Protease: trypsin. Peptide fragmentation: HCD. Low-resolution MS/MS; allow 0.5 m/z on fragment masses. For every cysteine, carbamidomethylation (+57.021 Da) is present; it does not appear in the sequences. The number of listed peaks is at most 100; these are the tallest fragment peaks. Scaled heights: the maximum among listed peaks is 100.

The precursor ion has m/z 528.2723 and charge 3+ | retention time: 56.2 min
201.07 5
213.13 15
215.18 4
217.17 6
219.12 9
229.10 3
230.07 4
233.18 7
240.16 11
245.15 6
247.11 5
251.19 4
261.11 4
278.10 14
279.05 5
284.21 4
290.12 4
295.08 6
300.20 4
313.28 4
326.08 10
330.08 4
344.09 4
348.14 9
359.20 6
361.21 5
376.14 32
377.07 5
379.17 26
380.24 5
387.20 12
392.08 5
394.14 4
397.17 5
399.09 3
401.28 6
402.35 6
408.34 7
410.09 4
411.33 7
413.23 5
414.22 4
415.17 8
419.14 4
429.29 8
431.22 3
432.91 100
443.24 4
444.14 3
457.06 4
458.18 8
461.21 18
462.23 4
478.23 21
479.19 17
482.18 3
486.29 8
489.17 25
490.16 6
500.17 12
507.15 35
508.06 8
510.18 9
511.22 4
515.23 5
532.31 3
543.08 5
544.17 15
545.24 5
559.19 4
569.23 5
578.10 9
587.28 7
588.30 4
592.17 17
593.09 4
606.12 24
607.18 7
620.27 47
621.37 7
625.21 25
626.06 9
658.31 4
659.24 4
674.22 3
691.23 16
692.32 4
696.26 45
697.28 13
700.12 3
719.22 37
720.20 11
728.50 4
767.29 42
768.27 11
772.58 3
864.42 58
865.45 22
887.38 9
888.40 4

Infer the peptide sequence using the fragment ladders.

Taking the precursor at m/z 528.2723 with its charge of 3+, we get a neutral mass of 1581.795 Da.

y ions in order from the C-terminus, measured from water plus a proton (19.018):
y2 278.10: +259.08 = maybe C(+57.02) + V, or K/Q + M; order not shown
y3 379.17: +101.07 = T
y4 478.23: +99.06 = V
y5 625.21: +146.98 = F
y6 696.26: +71.05 = A
y7 767.29: +71.03 = A
y8 864.42: +97.13 = P
Difference between MH+ and the last y ion: 718.38 = a gap (residues unknown)

The b series goes from the N-terminus, and its starting value is a proton (1.007):
b? 326.08: +325.07 = a gap (residues unknown)
b? 489.17: +163.09 = Y
b? 620.27: +131.10 = M
b? 887.38: +267.11 = a gap (residues unknown)

Given the precursor mass, the b ion at 620.27 and the y ion at 864.42 break bonds that are 99.12 apart: V

Putting the steps together: [325.07 Da]YMVPAAFVT[259.08 Da]. This is not a full sequence.

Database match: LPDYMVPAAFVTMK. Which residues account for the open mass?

LPD weighs 325.164, for the gap of 325.07.
MK weighs 259.135, for the gap of 259.08.
Whole peptide: calculated 1581.794 Da, measured 1581.795.

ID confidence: 0.99
Assignments: 432.91 y8^2+, 864.42 y8, 620.27 b5, 696.26 y6, 767.29 y7, 719.22 b6 or b13^2+, 379.17 y3, 625.21 y5, 489.17 b4, 865.45 y8 isotope, 478.23 y4, 461.21 y4-17 or a4, 544.17 b10-18^2+, 278.10 y2, 697.28 y6 isotope, 768.27 y7 isotope, 326.08 b3, 626.06 y5 isotope, 887.38 b8, 621.37 b5 isotope, 490.16 b4 isotope, 380.24 y3 isotope, 888.40 b8 isotope